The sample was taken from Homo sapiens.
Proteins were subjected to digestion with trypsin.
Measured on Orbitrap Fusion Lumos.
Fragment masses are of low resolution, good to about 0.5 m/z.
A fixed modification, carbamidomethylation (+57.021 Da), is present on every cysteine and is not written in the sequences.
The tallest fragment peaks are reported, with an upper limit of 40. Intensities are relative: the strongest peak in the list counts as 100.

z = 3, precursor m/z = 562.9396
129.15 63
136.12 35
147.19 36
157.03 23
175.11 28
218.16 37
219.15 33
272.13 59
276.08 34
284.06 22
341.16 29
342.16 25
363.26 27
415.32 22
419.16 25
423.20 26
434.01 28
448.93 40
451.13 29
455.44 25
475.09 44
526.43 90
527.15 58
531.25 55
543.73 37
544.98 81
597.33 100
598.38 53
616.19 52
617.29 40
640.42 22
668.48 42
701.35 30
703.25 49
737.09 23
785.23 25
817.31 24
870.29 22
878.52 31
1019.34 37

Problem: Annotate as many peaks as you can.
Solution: y(1) at 147.19, y(2) at 218.16, y(6) at 616.19, y(7) at 703.25, y(8) at 817.31, y(10) at 1019.34, b(3) at 341.16, b(5) at 526.43, b(6) at 597.33, b(7) at 668.48, b(9) at 870.29, a(7) at 640.42, a(1) or y(1)-18 at 129.15

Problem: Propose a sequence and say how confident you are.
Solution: RALGQAASDNSGPEDAK, 0.99

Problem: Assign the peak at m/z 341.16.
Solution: It is b(3) at m/z 341.16: the first 3 residues (RAL), charge 1+.

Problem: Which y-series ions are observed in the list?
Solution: y1, y2, y6, y7, y8 and y10.